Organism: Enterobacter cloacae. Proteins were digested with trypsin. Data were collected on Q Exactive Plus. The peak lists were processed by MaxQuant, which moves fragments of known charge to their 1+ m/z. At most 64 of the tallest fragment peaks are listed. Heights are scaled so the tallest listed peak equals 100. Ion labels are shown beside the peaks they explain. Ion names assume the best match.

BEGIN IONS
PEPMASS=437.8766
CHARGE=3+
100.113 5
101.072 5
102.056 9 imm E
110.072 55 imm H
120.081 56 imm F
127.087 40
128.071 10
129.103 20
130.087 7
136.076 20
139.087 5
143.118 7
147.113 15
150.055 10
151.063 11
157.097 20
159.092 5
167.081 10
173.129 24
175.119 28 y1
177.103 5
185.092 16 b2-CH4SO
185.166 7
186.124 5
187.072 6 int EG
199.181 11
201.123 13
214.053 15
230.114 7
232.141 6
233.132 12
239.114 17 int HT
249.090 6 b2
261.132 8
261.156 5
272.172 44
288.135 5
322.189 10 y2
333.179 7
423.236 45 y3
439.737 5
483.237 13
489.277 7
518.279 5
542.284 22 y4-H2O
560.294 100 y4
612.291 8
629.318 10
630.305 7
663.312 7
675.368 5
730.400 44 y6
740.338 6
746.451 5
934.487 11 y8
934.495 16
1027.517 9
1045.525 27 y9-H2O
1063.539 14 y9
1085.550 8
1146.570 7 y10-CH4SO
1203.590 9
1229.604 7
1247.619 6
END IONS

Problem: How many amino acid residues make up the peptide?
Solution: Number of residues: 11.

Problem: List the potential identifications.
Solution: TM[+15.9949]EGFGIHTFR, probability 99%

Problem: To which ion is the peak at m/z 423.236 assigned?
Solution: The peak at m/z 423.236 is the ion y3, which here means the last 3 residues (TFR), charge 1+.